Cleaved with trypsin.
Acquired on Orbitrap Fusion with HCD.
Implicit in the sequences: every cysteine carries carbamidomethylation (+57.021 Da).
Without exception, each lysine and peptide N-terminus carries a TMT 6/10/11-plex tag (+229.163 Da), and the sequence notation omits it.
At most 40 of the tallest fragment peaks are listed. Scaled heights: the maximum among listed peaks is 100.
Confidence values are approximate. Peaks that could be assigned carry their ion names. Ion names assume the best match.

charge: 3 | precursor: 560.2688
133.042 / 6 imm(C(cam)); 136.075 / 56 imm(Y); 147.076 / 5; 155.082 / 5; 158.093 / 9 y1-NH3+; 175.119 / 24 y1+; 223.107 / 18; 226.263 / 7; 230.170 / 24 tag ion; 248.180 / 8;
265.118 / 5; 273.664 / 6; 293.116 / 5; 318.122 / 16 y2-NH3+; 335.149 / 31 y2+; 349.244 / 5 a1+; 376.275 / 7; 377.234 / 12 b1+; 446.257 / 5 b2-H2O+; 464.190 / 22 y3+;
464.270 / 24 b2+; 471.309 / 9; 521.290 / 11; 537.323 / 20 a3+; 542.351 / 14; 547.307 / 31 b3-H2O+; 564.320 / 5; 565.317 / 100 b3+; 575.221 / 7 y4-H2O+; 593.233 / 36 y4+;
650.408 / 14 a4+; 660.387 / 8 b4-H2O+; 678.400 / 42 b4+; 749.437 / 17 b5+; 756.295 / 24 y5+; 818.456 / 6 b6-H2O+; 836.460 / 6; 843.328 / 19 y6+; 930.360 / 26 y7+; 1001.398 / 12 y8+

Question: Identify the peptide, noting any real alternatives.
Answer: FSTIASSYEECR (almost certain)

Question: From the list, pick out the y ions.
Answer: y1, y2, y3, y4, y5, y6, y7 and y8.

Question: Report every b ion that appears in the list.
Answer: b1, b2, b3, b4 and b5.

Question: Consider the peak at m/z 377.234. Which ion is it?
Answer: m/z 377.234 is identified as b1+, representing the first residue (F), charge 1+.

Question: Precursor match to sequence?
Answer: The mass error is -1.5 ppm, as the calculated m/z is 560.2697.